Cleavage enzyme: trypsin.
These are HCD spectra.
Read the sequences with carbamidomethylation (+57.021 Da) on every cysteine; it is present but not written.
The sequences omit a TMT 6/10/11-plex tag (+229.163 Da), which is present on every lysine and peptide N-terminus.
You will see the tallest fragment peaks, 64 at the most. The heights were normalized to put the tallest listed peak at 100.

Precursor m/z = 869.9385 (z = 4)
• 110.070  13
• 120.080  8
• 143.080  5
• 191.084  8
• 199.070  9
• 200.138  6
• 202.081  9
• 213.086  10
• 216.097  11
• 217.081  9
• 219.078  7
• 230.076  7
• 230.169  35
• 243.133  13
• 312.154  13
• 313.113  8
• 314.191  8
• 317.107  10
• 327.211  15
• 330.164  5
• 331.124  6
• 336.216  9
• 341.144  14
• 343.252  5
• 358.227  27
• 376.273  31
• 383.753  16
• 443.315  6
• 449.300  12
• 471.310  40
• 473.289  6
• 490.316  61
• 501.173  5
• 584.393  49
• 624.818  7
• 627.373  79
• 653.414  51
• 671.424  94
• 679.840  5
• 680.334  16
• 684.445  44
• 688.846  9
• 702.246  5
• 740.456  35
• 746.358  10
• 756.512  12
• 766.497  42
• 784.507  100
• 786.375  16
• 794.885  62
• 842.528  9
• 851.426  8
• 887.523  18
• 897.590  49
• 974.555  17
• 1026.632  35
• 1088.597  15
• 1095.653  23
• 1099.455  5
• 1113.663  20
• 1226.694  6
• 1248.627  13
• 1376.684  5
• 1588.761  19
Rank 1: QIISILESMSNDTNLPDQCNSFLHNK
Match confidence: 99%
Other candidates: none close
Theoretical neutral mass: 3475.7481 Da; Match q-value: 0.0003; Measured neutral mass: 3475.725 Da; Order not fixed by the main ion series: M9-N14
Explained peaks:
• 110.070  13 H immonium
• 120.080  8 F immonium
• 143.080  5 n/a
• 191.084  8 internal SM-CO
• 199.070  9 internal ES-H2O
• 200.138  6 n/a
• 202.081  9 internal SN
• 213.086  10 internal PD
• 216.097  11 internal TN
• 217.081  9 internal ES
• 219.078  7 internal SM
• 230.076  7 internal ND
• 230.169  35 tag ion
• 243.133  13 internal LE
• 312.154  13 internal LES-H2O
• 313.113  8 internal NDT-H2O
• 314.191  8 y(3)++
• 317.107  10 internal SND
• 327.211  15 n/a
• 330.164  5 internal LES
• 331.124  6 internal NDT
• 336.216  9 n/a
• 341.144  14 internal PDQ
• 343.252  5 n/a
• 358.227  27 b(1)+
• 376.273  31 y(1)+
• 383.753  16 n/a
• 443.315  6 a(2)+
• 449.300  12 n/a
• 471.310  40 b(2)+
• 473.289  6 y(2)-NH3+
• 490.316  61 y(2)+
• 501.173  5 internal PDQC
• 584.393  49 b(3)+
• 624.818  7 y(8)++
• 627.373  79 y(3)+
• 653.414  51 b(4)-H2O+
• 671.424  94 b(4)+
• 679.840  5 y(9)-H2O++
• 680.334  16 y(9)-NH3++
• 684.445  44 n/a
• 688.846  9 y(9)++
• 702.246  5 internal PDQCNS
• 740.456  35 y(4)+
• 746.358  10 y(10)++
• 756.512  12 a(5)+
• 766.497  42 b(5)-H2O+
• 784.507  100 b(5)+
• 786.375  16 y(11)-NH3++
• 794.885  62 y(11)++
• 842.528  9 n/a
• 851.426  8 y(12)++
• 887.523  18 y(5)+
• 897.590  49 b(6)+
• 974.555  17 y(6)+
• 1026.632  35 b(7)+
• 1088.597  15 y(7)+
• 1095.653  23 b(8)-H2O+
• 1099.455  5 n/a
• 1113.663  20 b(8)+
• 1226.694  6 b(9)-H2O+
• 1248.627  13 y(8)+
• 1376.684  5 y(9)+
• 1588.761  19 y(11)+